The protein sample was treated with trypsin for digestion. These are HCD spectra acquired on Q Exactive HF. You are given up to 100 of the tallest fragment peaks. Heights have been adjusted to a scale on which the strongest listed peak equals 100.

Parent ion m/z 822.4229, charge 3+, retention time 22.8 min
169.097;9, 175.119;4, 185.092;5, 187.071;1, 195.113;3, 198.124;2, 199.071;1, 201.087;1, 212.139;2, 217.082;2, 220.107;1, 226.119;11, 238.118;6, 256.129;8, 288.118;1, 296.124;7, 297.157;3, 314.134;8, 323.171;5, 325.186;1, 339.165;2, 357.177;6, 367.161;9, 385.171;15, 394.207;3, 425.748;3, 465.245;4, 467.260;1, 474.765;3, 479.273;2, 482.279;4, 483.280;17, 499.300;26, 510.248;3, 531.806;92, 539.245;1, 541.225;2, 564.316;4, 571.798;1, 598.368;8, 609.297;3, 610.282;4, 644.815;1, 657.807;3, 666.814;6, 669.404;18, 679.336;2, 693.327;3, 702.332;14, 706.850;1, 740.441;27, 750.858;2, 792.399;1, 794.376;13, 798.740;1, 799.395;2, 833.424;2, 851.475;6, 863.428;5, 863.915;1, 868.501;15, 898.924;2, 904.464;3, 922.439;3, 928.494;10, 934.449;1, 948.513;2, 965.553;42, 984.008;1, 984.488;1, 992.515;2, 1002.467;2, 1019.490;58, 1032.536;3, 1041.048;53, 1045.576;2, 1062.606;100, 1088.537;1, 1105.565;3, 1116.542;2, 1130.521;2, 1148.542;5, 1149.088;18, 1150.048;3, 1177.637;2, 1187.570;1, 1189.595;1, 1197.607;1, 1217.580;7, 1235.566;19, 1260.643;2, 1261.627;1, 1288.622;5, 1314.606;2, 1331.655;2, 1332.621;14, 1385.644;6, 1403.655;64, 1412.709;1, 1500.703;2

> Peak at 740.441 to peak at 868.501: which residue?
The gap amounts to 128.060; the matching residue is glutamine (Q) at residue mass 128.059.

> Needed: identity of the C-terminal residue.
Arginine, written R.

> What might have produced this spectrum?
APSEPQPRPQEADPPQAAVPQVR, secure, 99%

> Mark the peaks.
m/z 1062.606: y10
m/z 531.806: y10(2+)
m/z 1403.655: b13
m/z 1041.048: y19(2+)
m/z 965.553: y9
m/z 740.441: y7
m/z 499.300: y4
m/z 1149.088: y21(2+)
m/z 669.404: y6
m/z 483.280: y9(2+)
m/z 385.171: b4
m/z 868.501: y8
m/z 702.332: b13(2+)
m/z 226.119: int PQ
m/z 928.494: y17(2+)
m/z 169.097: b2
m/z 367.161: b4-18
m/z 598.368: y5
m/z 256.129: b3
m/z 314.134: int PSE
m/z 1217.580: b11
m/z 296.124: int PSE-18
m/z 1385.644: b13-18
m/z 851.475: y8-17
m/z 238.118: b3-18
m/z 357.177: a4
m/z 185.092: int PS
m/z 1288.622: b12
m/z 323.171: int PQP
m/z 175.119: y1
m/z 564.316: int PPQAAV
m/z 465.245: int PPQAA
m/z 610.282: b6
m/z 394.207: int PPQA
m/z 1105.565: y20(2+)
m/z 693.327: b13-18(2+)
m/z 195.113: int PP
m/z 474.765: y9-17(2+)
m/z 297.157: int PQA
m/z 609.297: b11(2+)
m/z 1032.536: y19-17(2+)
m/z 541.225: int PQEAD
m/z 898.924: b17(2+)
m/z 1045.576: y10-17
m/z 1177.637: y11
m/z 217.082: int SE
m/z 479.273: int PQPR
m/z 750.858: b14(2+)
m/z 1500.703: b14
m/z 198.124: int PQ-28
m/z 992.515: y18(2+)
m/z 467.260: int PQAAV
m/z 934.449: b18(2+)
m/z 325.186: int VPQ
m/z 798.740: y22(3+)
m/z 1189.595: a11
m/z 1088.537: b10
m/z 539.245: int PSEPQ
m/z 984.008: y18-17(2+)
m/z 1197.607: y22(2+)
m/z 201.087: int EA
m/z 187.071: int AD
m/z 644.815: b12(2+)
m/z 199.071: int SE-18